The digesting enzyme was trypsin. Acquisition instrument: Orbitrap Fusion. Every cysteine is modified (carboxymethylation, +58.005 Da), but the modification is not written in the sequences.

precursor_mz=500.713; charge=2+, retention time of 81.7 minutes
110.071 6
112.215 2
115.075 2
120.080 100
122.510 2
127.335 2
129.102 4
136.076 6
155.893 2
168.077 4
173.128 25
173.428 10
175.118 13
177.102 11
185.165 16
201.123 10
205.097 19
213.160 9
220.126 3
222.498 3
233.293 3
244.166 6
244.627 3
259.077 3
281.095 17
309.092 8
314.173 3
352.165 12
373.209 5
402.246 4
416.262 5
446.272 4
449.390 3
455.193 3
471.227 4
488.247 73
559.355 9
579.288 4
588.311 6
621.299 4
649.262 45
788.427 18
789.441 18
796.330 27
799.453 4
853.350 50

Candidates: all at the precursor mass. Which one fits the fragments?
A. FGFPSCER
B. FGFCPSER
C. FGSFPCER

B

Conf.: 0.99
Fragment ions:
175.118 y1
488.247 y4
244.627 y4^2+
649.262 y5
796.330 y6
853.350 y7
205.097 b2
352.165 b3
177.102 a2
259.077 int. CP
281.095 int. FC-28
309.092 int. FC
120.080 imm(F)